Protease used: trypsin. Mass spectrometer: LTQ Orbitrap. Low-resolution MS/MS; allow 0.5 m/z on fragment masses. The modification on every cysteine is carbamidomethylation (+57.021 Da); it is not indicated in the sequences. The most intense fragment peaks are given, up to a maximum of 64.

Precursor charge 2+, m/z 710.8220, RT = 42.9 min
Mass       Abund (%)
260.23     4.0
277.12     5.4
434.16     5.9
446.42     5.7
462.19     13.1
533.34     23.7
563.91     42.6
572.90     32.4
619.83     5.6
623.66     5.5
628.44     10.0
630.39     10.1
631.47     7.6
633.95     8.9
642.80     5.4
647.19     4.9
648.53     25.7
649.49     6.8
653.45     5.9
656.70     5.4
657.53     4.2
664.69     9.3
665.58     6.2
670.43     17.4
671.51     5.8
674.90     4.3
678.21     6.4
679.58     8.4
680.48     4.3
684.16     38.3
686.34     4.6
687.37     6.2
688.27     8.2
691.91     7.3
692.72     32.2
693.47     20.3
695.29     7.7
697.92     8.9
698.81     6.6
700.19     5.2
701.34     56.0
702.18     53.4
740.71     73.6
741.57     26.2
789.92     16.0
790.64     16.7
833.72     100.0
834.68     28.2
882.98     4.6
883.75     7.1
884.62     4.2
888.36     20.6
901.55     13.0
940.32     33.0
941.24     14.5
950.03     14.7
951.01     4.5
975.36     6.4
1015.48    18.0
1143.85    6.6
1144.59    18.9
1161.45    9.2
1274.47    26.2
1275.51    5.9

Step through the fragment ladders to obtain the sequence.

Precursor (2+) at m/z 710.8220: neutral mass 1419.629 Da.

The y-ion series, read from the C-terminus, with a start of 19.018 (water plus a proton):
y2 260.23: +241.21 = possibly K/Q + L/I
y3 446.42: +186.19 = W
y4 533.34: +86.92 = S
y5 670.43: +137.09 = H
y7 901.55: +231.12 = possibly A + C(+57.02)
y8 1015.48: +113.93 = N
y9 1144.59: +129.11 = E
Subtract the last y ion from the whole peptide (MH+): 276.05 = possibly E + F, or E + M(+15.99), or L/I + Y

Take a proton (1.007) as the start and read the b series from the N-terminus:
b2 277.12: +276.11 = possibly E + F, or E + M(+15.99), or L/I + Y
b ion 888.36: +611.24 = an unresolved gap
b ion 975.36: +87.00 = S
b ion 1161.45: +186.09 = W
b ion 1274.47: +113.02 = L/I
What remains between the final b ion and the whole peptide (MH+, less water)? 128.16 = K/Q

The steps fix [gap 276.11]EN[gap 231.12]HSWL(K/Q), where a mass stands for residues that they leave open. L is written for L/I.

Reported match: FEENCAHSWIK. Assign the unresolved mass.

276.11: FE, 276.111 by calculation
231.12: C[+57.0215]A, 231.068 by calculation
Its calculated mass is 1419.624 Da, and the precursor gives 1419.629.

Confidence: confident
Fragment assignments: 260.23 = y2 | 277.12 = b2 | 446.42 = y3 | 533.34 = y4 | 563.91 = y9-H2O(2+) | 572.90 = y9(2+) | 628.44 = y10-H2O(2+) | 653.45 = y5-NH3 | 670.43 = y5 | 671.51 = y5 M+1 | 701.34 = precursor-H2O(2+) | 888.36 = b7 | 901.55 = y7 | 975.36 = b8 | 1015.48 = y8 | 1144.59 = y9 | 1161.45 = b9 | 1274.47 = b10 | 1275.51 = b10 M+1